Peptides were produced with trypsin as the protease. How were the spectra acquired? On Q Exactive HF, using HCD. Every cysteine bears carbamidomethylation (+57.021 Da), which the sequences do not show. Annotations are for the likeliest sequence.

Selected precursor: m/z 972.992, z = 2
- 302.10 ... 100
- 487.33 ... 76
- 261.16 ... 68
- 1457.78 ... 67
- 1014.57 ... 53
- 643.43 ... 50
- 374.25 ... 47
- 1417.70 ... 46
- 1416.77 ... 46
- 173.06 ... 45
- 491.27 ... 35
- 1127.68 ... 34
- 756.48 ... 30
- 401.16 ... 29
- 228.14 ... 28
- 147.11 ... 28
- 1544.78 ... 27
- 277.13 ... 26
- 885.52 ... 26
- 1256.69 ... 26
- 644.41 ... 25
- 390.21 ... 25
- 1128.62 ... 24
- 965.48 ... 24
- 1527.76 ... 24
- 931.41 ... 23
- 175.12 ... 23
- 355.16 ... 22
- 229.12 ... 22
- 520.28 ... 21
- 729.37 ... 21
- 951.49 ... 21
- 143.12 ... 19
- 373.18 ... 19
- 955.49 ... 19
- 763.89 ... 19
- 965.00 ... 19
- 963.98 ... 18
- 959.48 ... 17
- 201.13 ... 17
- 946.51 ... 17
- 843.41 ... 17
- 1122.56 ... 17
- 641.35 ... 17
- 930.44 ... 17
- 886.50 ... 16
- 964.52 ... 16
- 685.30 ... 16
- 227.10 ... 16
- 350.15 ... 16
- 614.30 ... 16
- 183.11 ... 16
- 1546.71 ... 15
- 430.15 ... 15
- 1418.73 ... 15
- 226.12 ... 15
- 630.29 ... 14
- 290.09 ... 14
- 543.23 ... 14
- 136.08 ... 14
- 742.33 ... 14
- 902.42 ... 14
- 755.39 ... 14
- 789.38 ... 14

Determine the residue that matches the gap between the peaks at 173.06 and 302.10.
A gap of 129.04 fits glutamate (E), residue mass 129.04.

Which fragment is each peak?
{"147.11": "y1", "261.16": "y2", "374.25": "y3", "487.33": "y4", "1014.57": "y9", "1127.68": "y10", "1256.69": "y11", "1416.77": "y12", "1544.78": "y13", "173.06": "b2", "302.10": "b3", "401.16": "b4", "1527.76": "y13-NH3", "763.89": "y13-H2O^2", "373.18": "a4", "963.98": "parent-H2O^2"}

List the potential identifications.
GDEVQCEIEELGVIINK 0.99

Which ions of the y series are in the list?
y1, y2, y3, y4, y9, y10, y11, y12 and y13.

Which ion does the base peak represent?
m/z 302.10 is due to b3, that is, the first 3 residues (GDE), charge 1+.

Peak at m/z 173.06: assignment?
m/z 173.06 is assigned as b2, that is, the first 2 residues (GD), charge 1+.

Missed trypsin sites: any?
None.